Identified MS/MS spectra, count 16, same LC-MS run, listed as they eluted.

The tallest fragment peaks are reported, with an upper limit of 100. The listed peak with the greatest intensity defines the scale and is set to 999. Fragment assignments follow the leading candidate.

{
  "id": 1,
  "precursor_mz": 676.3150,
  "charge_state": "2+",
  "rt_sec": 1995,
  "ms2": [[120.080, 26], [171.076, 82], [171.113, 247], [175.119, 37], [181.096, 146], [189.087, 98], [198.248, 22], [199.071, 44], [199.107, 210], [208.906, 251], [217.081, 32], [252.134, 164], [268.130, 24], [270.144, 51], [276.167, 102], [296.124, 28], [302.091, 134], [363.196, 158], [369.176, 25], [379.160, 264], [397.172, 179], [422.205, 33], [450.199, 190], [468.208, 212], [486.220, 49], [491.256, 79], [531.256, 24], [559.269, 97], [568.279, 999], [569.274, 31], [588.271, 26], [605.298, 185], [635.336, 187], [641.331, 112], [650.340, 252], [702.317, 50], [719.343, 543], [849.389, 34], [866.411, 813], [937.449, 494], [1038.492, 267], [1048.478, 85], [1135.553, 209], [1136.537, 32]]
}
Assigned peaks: 175.119 y1, 276.167 y2, 363.196 y3, 491.256 y4, 605.298 y5, 719.343 y6, 866.411 y7, 937.449 y8, 1038.492 y9, 1135.553 y10, 568.279 y10++, 217.081 b2, 486.220 b5, 588.271 y5-NH3, 702.317 y6-NH3, 849.389 y7-NH3, 559.269 y10-H2O++, 199.071 b2-H2O, 296.124 b3-H2O, 397.172 b4-H2O, 468.208 b5-H2O, 189.087 a2, 171.113 internal PT-CO, 181.096 internal PT-H2O, 199.107 internal PT, 252.134 internal PTA-H2O, 270.144 internal PTA, 531.256 internal PTAFN, 120.080 immonium F
Plausible peptides:
  ESPTAFNNQSTR: secure
Calculated mass: 1350.6164 Da | Share of listed intensity explained: 76% | Cleavages seen: 10 of 11 | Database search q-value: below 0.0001 | Residues the ladder does not order: E1-S2

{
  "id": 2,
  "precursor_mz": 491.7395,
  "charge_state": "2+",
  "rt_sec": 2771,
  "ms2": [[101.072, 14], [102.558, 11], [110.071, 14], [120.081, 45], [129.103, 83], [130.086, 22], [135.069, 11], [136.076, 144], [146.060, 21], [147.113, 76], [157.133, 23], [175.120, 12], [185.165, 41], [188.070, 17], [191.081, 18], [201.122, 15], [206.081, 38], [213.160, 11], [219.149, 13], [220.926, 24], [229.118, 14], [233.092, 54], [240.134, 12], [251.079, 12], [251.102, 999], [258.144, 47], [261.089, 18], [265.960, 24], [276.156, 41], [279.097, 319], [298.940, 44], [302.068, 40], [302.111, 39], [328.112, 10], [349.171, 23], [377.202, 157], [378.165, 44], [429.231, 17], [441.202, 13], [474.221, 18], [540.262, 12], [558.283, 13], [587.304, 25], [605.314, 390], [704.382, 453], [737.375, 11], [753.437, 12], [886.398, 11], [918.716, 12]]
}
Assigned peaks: 147.113 y1, 276.156 y2, 377.202 y3, 605.314 y5, 704.382 y6, 279.097 b2, 378.165 b3, 129.103 y1-H2O, 130.086 y1-NH3, 258.144 y2-H2O, 474.221 y4-H2O, 587.304 y5-H2O, 261.089 b2-H2O, 251.102 a2, 185.165 internal VI-CO, 201.122 internal ID-CO, 213.160 internal VI, 229.118 internal ID, 429.231 internal VIDT, 136.076 immonium Y
Plausible peptides:
  DYVIDTEK: secure
Calculated mass: 981.4655 Da | Share of listed intensity explained: 83% | Cleavages seen: 5 of 7 | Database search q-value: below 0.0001 | Residues the ladder does not order: D1-Y2, I4-D5

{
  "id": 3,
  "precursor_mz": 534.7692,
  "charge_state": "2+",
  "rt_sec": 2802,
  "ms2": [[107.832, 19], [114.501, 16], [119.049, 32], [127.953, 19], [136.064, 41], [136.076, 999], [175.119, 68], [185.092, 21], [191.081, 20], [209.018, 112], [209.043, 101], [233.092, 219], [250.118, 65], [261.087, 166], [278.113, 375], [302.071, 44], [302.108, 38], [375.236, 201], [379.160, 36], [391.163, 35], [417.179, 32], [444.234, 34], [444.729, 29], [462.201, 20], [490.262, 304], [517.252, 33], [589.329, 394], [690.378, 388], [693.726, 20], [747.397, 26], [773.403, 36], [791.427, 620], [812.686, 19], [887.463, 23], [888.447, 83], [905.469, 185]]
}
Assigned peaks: 175.119 y1, 375.236 y3, 490.262 y4, 589.329 y5, 690.378 y6, 791.427 y7, 905.469 y8, 278.113 b2, 379.160 b3, 887.463 y8-H2O, 888.447 y8-NH3, 444.234 y8-H2O++, 444.729 y8-NH3++, 261.087 b2-NH3, 462.201 b4-H2O, 250.118 a2, 136.076 immonium Y
Plausible peptides:
  YNTTVDSLR: secure
Calculated mass: 1067.5247 Da | Share of listed intensity explained: 82% | Cleavages seen: 7 of 8 | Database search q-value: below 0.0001 | Residues the ladder does not order: S7-L8

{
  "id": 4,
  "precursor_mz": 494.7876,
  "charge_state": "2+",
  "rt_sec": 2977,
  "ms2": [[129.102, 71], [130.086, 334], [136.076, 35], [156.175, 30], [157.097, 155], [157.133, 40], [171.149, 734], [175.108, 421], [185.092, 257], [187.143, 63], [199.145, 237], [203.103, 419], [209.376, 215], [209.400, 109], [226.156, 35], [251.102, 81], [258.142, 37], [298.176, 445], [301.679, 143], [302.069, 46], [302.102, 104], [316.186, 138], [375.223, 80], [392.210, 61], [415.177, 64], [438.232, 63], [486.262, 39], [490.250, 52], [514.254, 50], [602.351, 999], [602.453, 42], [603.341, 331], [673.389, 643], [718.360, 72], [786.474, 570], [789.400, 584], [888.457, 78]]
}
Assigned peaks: 392.210 y4, 602.351 y6, 301.679 y6++, 673.389 y7, 786.474 y8, 203.103 b2, 316.186 b3, 129.102 y1-H2O, 130.086 y1-NH3, 185.092 b2-H2O, 298.176 b3-H2O, 175.108 a2
Plausible peptides:
  TTLAPLSSAK: probable
Calculated mass: 987.5601 Da | Share of listed intensity explained: 57% | Cleavages seen: 4 of 9 | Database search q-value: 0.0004 | Residues the ladder does not order: P5-L6, S7-K10

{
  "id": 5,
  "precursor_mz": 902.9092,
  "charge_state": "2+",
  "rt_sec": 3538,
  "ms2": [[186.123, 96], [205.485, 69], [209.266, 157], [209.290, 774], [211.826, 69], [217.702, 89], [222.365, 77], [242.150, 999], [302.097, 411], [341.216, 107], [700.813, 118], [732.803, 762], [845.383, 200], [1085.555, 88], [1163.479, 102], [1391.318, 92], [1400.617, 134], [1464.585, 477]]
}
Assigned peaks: 845.383 y7, 1163.479 y10, 1464.585 y13, 732.803 y13++, 242.150 b2, 341.216 b3
Plausible peptides:
  LQVPGM[Oxidation]SAC[Carbamidomethyl]PNC[Carbamidomethyl]GELR: probable
Calculated mass: 1803.8066 Da | Share of listed intensity explained: 55% | Cleavages seen: 4 of 15 | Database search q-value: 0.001 | Residues the ladder does not order: L1-Q2, P4-M6, S7-C9, P10-R16

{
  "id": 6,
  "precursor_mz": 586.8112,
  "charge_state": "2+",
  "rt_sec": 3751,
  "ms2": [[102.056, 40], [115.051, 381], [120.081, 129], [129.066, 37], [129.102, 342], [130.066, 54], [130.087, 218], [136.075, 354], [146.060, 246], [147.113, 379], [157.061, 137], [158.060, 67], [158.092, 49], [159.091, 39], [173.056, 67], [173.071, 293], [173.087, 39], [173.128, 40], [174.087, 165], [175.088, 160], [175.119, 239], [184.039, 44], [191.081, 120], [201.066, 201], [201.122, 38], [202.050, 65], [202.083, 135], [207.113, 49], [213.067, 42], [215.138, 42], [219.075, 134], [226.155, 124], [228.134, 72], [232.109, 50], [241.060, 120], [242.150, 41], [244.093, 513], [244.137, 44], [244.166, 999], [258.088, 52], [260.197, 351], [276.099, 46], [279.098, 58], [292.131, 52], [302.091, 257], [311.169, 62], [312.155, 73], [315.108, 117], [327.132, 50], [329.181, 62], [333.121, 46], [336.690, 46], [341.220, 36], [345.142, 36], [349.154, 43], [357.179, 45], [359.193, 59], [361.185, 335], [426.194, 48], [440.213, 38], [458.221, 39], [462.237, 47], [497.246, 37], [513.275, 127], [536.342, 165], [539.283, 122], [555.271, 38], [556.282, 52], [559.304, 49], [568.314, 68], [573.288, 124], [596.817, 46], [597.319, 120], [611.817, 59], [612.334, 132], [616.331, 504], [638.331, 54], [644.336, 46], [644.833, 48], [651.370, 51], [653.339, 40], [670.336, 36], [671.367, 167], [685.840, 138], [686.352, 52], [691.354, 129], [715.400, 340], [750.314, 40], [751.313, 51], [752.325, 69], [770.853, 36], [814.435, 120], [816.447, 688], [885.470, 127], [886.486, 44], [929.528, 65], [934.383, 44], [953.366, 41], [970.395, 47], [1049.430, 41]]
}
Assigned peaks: 147.113 y1, 244.166 y2, 359.193 y3, 559.304 y5, 616.331 y6, 715.400 y7, 816.447 y8, 929.528 y9, 173.056 b2, 244.093 b3, 357.179 b4, 458.221 b5, 814.435 b9, 129.102 y1-H2O, 130.087 y1-NH3, 226.155 y2-H2O, 440.213 b5-H2O, 539.283 b6-H2O, 329.181 a4
Plausible peptides:
  GDALTVGSIDPK: secure
Calculated mass: 1171.6085 Da | Share of listed intensity explained: 38% | Cleavages seen: 9 of 11 | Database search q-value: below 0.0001 | Residues the ladder does not order: G1-D2, S8-I9

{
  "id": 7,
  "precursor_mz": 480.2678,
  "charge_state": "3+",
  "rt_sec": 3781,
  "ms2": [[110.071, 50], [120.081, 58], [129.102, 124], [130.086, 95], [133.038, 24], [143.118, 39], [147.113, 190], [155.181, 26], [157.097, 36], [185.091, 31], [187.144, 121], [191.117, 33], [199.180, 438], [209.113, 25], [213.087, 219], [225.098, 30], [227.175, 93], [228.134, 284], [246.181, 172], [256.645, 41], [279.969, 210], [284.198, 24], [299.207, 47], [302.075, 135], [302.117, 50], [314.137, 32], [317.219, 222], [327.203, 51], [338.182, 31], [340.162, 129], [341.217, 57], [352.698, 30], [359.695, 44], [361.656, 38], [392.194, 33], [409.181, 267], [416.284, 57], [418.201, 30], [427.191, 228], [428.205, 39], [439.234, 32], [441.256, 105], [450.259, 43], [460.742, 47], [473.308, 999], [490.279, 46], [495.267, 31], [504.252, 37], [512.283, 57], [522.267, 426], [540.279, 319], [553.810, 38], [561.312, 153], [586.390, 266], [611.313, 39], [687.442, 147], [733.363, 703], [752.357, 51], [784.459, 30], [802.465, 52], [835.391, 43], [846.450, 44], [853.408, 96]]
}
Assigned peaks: 147.113 y1, 246.181 y2, 317.219 y3, 416.284 y4, 473.308 y5, 586.390 y6, 687.442 y7, 802.465 y8, 450.259 y9++, 340.162 b3, 427.191 b4, 540.279 b5, 752.357 b7, 853.408 b8, 129.102 y1-H2O, 130.086 y1-NH3, 299.207 y3-H2O, 784.459 y8-H2O, 441.256 y9-H2O++, 185.091 b2-H2O, 409.181 b4-H2O, 522.267 b5-H2O, 835.391 b8-H2O, 418.201 b8-H2O++, 512.283 a5, 157.097 internal GV, 213.087 internal PD, 225.098 internal HS, 228.134 internal GVA, 314.137 internal PDT, 327.203 internal GVAV, 338.182 internal HSI, 341.217 internal LGVA, 110.071 immonium H
Plausible peptides:
  TTHSIPDTLGVAVK: secure
Calculated mass: 1437.7827 Da | Share of listed intensity explained: 65% | Cleavages seen: 11 of 13 | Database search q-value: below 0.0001 | Residues the ladder does not order: T1-H3

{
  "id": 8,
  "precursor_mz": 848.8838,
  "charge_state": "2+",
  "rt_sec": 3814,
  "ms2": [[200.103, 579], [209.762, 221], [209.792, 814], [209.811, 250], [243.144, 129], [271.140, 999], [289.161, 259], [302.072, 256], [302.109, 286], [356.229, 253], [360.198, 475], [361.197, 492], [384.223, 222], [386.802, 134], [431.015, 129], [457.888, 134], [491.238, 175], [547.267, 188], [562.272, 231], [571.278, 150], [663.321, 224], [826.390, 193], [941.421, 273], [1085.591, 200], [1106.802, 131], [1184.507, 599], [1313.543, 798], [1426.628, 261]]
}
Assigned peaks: 289.161 y3, 360.198 y4, 491.238 y5, 562.272 y6, 663.321 y7, 826.390 y8, 941.421 y9, 1184.507 y11, 1313.543 y12, 1426.628 y13, 200.103 b3, 271.140 b4, 384.223 b5, 243.144 a4, 356.229 a5
Plausible peptides:
  GAAALEDQDYTAMAGGR: secure
Calculated mass: 1695.7522 Da | Share of listed intensity explained: 63% | Cleavages seen: 11 of 16 | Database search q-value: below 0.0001 | Residues the ladder does not order: G1-A3, D7-Q8, G15-R17

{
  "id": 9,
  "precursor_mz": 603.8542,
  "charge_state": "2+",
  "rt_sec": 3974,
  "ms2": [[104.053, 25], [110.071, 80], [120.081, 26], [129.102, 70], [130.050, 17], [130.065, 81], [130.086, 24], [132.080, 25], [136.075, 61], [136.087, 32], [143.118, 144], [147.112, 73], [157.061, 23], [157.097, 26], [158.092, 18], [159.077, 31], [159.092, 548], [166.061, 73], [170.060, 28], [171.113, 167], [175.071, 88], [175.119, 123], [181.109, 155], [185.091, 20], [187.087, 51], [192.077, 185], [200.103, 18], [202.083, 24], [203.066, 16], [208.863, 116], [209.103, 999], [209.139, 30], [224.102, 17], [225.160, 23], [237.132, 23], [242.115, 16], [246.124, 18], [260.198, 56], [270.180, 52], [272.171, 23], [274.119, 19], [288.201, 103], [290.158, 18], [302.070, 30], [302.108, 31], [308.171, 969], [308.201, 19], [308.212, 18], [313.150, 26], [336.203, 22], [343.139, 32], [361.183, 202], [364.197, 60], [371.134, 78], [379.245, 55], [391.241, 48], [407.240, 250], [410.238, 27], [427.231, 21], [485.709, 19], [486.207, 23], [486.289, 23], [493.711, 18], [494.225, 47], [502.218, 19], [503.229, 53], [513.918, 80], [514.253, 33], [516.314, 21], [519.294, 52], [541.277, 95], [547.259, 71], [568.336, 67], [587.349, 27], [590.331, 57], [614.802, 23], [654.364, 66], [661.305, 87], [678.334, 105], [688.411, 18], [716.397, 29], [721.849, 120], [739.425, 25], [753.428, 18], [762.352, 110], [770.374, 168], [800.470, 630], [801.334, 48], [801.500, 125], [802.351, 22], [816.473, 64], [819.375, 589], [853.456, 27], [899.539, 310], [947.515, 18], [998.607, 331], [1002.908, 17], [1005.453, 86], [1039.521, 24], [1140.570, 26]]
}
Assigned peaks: 147.112 y1, 260.198 y2, 391.241 y3, 519.294 y4, 590.331 y5, 800.470 y7, 899.539 y8, 998.607 y9, 568.336 y10++, 209.103 b2, 308.171 b3, 407.240 b4, 688.411 b7, 816.473 b8, 947.515 b9, 129.102 y1-H2O, 130.086 y1-NH3, 290.158 b3-H2O, 181.109 a2, 379.245 a4, 200.103 internal AQ, 209.139 internal HV-CO, 237.132 internal HV, 336.203 internal HVV, 410.238 internal PIAQ, 541.277 internal PIAQM, 654.364 internal PIAQMI, 104.053 immonium M, 110.071 immonium H
Plausible peptides:
  AHVVPIAQMIK: secure
Calculated mass: 1205.6954 Da | Share of listed intensity explained: 49% | Cleavages seen: 9 of 10 | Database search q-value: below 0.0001 | Residues the ladder does not order: P5-I6
Probable co-eluting peptide: GIVPSGASTGEHEAVELR (3+), giving 171.113 b2, 175.119 y1, 270.180 b3, 288.201 y2, 516.314 y4, 587.349 y5, 716.397 y6, 853.456 y7, 1039.521 y9, 1140.570 y10

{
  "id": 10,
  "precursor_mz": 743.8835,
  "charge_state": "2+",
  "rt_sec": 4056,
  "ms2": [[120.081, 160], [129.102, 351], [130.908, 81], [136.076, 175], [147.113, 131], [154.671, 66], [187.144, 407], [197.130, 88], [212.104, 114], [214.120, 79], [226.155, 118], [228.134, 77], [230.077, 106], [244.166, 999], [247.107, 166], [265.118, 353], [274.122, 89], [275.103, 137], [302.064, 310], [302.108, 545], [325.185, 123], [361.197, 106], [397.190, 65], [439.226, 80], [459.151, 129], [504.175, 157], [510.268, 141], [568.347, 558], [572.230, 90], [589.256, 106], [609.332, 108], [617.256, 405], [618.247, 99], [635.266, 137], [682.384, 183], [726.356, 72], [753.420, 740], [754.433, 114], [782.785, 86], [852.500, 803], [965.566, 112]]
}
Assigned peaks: 147.113 y1, 244.166 y2, 568.347 y5, 682.384 y6, 753.420 y7, 852.500 y8, 965.566 y9, 635.266 b5, 129.102 y1-H2O, 226.155 y2-H2O, 275.103 b2-H2O, 504.175 b4-H2O, 617.256 b5-H2O, 618.247 b5-NH3, 265.118 a2, 212.104 internal NP, 228.134 internal NL, 230.077 internal DN, 325.185 internal PNI, 439.226 internal NPNI, 136.076 immonium Y
Plausible peptides:
  EYDNLVANPNIPK: secure
Calculated mass: 1485.7464 Da | Share of listed intensity explained: 66% | Cleavages seen: 7 of 12 | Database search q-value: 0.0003 | Residues the ladder does not order: E1-N4, P9-I11

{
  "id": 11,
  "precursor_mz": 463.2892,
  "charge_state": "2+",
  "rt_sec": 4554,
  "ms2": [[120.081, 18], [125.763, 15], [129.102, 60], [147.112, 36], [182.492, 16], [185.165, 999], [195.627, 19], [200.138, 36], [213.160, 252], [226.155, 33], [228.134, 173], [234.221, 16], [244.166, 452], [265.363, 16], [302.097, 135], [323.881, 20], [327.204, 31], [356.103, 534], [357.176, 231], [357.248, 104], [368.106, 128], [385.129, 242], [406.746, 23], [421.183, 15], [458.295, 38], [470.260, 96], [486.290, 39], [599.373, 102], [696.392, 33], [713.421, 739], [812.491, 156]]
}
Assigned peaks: 147.112 y1, 244.166 y2, 357.248 y3, 486.290 y4, 599.373 y5, 713.421 y6, 812.491 y7, 406.746 y7++, 213.160 b2, 327.204 b3, 129.102 y1-H2O, 226.155 y2-H2O, 696.392 y6-NH3, 185.165 a2, 200.138 internal NL-CO, 228.134 internal NL, 357.176 internal NLE, 470.260 internal NLEL
Plausible peptides:
  LVNLELPK: secure
Calculated mass: 924.5644 Da | Share of listed intensity explained: 75% | Cleavages seen: 7 of 7 | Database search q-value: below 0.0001 | Residues the ladder does not order: none

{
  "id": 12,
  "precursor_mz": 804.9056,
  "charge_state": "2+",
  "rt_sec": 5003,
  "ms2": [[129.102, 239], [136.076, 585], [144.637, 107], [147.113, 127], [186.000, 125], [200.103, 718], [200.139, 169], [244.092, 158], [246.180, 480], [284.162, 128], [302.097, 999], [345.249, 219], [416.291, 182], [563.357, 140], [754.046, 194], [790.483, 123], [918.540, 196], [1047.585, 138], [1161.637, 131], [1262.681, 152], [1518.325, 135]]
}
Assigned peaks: 147.113 y1, 246.180 y2, 345.249 y3, 416.291 y4, 563.357 y5, 790.483 y7, 918.540 y8, 1047.585 y9, 1161.637 y10, 1262.681 y11, 200.103 b2, 129.102 y1-H2O, 244.092 internal NE
Plausible peptides:
  AQM[Oxidation]TNEQNLFAVVK: secure
Calculated mass: 1607.7977 Da | Share of listed intensity explained: 55% | Cleavages seen: 11 of 13 | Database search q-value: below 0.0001 | Residues the ladder does not order: A1-Q2, N8-L9

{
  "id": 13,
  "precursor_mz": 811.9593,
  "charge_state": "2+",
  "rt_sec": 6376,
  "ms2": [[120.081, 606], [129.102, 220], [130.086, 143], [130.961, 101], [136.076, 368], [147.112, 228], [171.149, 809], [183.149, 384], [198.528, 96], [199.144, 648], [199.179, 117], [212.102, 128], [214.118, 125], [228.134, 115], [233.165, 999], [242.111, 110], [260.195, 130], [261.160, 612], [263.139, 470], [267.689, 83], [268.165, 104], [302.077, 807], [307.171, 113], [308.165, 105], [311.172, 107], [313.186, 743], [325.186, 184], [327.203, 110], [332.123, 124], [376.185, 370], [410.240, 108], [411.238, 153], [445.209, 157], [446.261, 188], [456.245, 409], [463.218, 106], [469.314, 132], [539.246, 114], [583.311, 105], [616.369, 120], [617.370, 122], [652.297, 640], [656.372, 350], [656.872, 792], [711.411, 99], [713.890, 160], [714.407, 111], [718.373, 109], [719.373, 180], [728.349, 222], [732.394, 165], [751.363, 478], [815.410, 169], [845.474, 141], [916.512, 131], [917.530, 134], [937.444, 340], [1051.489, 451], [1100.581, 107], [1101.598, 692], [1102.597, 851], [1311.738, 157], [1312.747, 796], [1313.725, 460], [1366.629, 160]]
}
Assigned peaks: 147.112 y1, 260.195 y2, 446.261 y4, 616.369 y6, 1100.581 y11, 199.144 b2, 313.186 b3, 410.240 b4, 129.102 y1-H2O, 130.086 y1-NH3, 171.149 a2
Plausible peptides:
  VVNPLGQAIDGLGEIK: secure
Calculated mass: 1621.9039 Da | Share of listed intensity explained: 18% | Cleavages seen: 8 of 15 | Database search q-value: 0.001 | Residues the ladder does not order: G6-D10, G11-L12, G13-E14

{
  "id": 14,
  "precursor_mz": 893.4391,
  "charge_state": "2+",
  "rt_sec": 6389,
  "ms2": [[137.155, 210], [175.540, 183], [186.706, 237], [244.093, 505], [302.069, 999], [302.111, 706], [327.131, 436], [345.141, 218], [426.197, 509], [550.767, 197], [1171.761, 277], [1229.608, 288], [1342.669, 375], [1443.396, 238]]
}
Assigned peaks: 550.767 y9++, 1229.608 y10, 1342.669 y11, 244.093 b2, 345.141 b3, 327.131 b3-H2O, 426.197 b4-H2O
Plausible peptides:
  NETVIEVFQDGYMLK: probable
Calculated mass: 1784.8655 Da | Share of listed intensity explained: 47% | Cleavages seen: 5 of 14 | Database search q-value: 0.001 | Residues the ladder does not order: N1-E2, V7-K15

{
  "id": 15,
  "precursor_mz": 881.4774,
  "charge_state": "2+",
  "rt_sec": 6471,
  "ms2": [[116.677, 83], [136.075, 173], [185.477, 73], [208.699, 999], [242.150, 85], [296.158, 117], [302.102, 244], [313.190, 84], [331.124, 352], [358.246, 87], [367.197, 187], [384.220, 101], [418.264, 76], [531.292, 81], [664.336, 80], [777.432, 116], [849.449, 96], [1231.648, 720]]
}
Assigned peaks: 1231.648 y11, 242.150 b2, 313.190 b3, 384.220 b4, 531.292 b5, 296.158 b3-NH3, 367.197 b4-NH3, 136.075 immonium Y
Plausible peptides:
  QLAAFPEYPSGLDILK: probable
Calculated mass: 1760.9349 Da | Share of listed intensity explained: 41% | Cleavages seen: 4 of 15 | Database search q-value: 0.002 | Residues the ladder does not order: Q1-L2, P6-K16

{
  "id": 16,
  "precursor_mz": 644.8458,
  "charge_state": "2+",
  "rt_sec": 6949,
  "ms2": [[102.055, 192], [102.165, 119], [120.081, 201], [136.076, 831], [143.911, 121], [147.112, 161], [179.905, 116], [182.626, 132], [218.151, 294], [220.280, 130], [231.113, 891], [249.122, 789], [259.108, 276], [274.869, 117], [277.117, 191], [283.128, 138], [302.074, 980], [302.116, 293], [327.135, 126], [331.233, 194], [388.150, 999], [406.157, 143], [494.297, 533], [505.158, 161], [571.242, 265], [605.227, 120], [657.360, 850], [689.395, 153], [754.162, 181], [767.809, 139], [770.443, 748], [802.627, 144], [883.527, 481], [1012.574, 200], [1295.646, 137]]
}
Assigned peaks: 147.112 y1, 218.151 y2, 331.233 y3, 494.297 y4, 657.360 y5, 770.443 y6, 883.527 y7, 1012.574 y8, 277.117 b2, 406.157 b3, 259.108 b2-H2O, 388.150 b3-H2O, 102.055 a1, 249.122 a2, 327.135 internal YY, 120.081 immonium F, 136.076 immonium Y
Plausible peptides:
  EFELLYYLAK: secure
Calculated mass: 1287.6751 Da | Share of listed intensity explained: 62% | Cleavages seen: 8 of 9 | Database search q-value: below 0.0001 | Residues the ladder does not order: E1-F2

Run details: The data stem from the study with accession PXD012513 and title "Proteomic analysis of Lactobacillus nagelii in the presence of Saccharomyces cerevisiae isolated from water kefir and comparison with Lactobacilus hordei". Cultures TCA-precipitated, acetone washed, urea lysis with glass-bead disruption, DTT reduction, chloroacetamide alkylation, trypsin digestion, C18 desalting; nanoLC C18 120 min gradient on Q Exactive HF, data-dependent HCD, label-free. Conditions of this sample: organism: Liquorilactobacillus hordei; strain: TMW 1.1822; material: whole culture cells; treatment: none (single culture); time: 10 hour; medium: water kefir medium. The proteins were cleaved with trypsin. Instrument and fragmentation method: Q Exactive HF, HCD.